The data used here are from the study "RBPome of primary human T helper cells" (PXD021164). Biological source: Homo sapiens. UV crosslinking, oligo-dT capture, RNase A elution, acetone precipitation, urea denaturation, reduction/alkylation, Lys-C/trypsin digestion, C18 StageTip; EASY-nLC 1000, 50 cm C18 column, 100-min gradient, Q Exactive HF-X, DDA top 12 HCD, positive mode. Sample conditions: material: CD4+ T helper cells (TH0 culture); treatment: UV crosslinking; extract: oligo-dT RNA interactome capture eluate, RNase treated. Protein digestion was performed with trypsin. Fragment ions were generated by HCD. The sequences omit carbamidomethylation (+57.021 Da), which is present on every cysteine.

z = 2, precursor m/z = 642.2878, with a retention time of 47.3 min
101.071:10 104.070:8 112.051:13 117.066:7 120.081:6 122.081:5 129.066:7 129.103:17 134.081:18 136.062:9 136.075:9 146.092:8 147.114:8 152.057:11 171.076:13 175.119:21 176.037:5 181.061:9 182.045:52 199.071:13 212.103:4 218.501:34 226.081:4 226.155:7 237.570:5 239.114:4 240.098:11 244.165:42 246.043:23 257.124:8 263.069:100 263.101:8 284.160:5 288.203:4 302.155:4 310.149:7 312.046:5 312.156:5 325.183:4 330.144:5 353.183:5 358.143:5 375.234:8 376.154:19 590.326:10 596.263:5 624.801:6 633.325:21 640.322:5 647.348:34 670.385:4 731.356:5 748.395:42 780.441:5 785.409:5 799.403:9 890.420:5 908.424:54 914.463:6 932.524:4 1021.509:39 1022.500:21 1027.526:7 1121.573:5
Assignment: DM(+15.99)LCTGSQSLR
Match probability: 0.99
PTMs: oxidation on M2
Calculated mass: 1282.5646 Da
Cleavages seen: 8 of 10
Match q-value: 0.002
From protein: Isoform 3 of Zinc finger CCCH-type antiviral protein 1 (ZC3HAV1, Q7Z2W4-3)
Precursor neutral mass: 1282.561 Da
Explained peaks: 175.12: y1, 288.20: y2, 375.23: y3, 590.33: y5, 647.35: y6, 748.40: y7, 908.42: y8, 1021.51: y9, 263.07: b2, 376.15: b3, 890.42: y8-H2O, 199.07: b2-CH4SO, 312.16: b3-CH4SO, 358.14: b3-H2O, 101.07: imm(Q)